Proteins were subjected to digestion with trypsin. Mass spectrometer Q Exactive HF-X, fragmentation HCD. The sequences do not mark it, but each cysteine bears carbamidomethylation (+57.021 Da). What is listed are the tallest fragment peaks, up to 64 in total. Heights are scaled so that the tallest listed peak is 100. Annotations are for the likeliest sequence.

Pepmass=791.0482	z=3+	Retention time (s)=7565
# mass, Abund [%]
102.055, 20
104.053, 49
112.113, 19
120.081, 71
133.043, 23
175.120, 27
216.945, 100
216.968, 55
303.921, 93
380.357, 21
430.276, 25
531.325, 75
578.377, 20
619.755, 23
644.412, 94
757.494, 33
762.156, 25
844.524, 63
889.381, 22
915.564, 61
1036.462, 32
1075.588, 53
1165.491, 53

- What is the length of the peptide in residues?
  21 residues long.

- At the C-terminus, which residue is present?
  Arginine (R)

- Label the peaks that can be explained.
  y1+ +R at 175.120; y4+ +ALA at 430.276; y5+ +T at 531.325; y6+ +I at 644.412; y7+ +L at 757.494; y8+ +S at 844.524; y9+ +A at 915.564; y10+ +C at 1075.588; b8+ at 889.381; b9+ +F at 1036.462; b10+ +E at 1165.491; Imm-E at 102.055; Imm-M at 104.053; Imm-F at 120.081; Imm-C(cam) at 133.043

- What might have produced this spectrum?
  * LGSHTMDFFEMCASLITALAR 99%